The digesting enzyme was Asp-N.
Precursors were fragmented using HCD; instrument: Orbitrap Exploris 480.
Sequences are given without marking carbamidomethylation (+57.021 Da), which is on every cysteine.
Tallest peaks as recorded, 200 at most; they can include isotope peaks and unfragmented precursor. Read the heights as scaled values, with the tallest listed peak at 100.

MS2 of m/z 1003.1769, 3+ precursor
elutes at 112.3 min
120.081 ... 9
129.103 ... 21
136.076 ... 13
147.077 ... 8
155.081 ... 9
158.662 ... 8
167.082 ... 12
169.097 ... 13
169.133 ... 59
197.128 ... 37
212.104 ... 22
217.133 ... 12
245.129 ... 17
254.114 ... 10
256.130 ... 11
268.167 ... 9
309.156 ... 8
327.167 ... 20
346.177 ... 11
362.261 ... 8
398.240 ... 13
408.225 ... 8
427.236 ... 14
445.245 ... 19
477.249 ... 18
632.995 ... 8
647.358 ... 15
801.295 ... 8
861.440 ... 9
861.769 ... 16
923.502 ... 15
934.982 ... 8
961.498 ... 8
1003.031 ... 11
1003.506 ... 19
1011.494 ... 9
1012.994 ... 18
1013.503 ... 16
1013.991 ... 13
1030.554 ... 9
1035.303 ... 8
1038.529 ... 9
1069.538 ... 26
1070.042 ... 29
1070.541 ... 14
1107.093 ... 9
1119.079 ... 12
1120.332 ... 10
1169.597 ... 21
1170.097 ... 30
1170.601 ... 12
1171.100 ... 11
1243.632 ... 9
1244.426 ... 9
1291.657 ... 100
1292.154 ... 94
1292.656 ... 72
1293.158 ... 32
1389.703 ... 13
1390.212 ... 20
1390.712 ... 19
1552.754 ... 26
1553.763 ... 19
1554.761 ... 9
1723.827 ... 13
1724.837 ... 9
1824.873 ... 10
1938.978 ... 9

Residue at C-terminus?
Lysine, i.e. K.

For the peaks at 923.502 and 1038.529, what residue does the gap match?
Here the gap is 115.027, a match for aspartate (D) with its residue mass of 115.027.

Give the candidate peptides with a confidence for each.
ASAPVPFTVLSLTGNPCKEDYLAVCGLK
Certainty: high
Runners-up: none

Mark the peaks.
* 1291.657 = y23++
* 1292.154 = y23++ isotope
* 1292.656 = y23++ 2nd isotope
* 169.133 = int. PV-CO
* 197.128 = int. PV
* 1293.158 = y23++ 3rd isotope
* 1170.097 = y21++ isotope
* 1070.042 = y19++ isotope
* 1552.754 = y13
* 1069.538 = y19++
* 212.104 = b3-H2O
* 129.103 = y1-H2O
* 1169.597 = y21++
* 327.167 = b4
* 1390.212 = y25++ isotope
* 1553.763 = y13 isotope
* 445.245 = int. VPFT
* 1390.712 = y25++ 2nd isotope
* 477.249 = y4
* 1012.994 = y18++
* 245.129 = int. PF
* 1013.503 = y18++ isotope
* 923.502 = y8
* 647.358 = y6
* 1070.541 = y19++ 2nd isotope
* 169.097 = int. AP
* 136.076 = immonium Y
* 1389.703 = y25++
* 1723.827 = y15
* 1119.079 = y20++
* 1170.601 = y21++ 2nd isotope
* 217.133 = int. PF-CO
* 346.177 = int. PFT
* 256.130 = int. SAP
* 1171.100 = y21++ 3rd isotope
* 1824.873 = y16
* 1724.837 = y15 isotope
* 1038.529 = y9
* 1554.761 = y13 2nd isotope
* 268.167 = int. APV
* 120.081 = immonium F
* 309.156 = b4-H2O
* 408.225 = b5-H2O

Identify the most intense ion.
The peak at m/z 1291.657 comes from y23++, that is, the last 23 residues (PFTVLSLTGNPCKEDYLAVCGLK), charge 2+.

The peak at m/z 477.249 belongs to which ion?
m/z 477.249 is assigned as y4, that is, the last 4 residues (CGLK), charge 1+.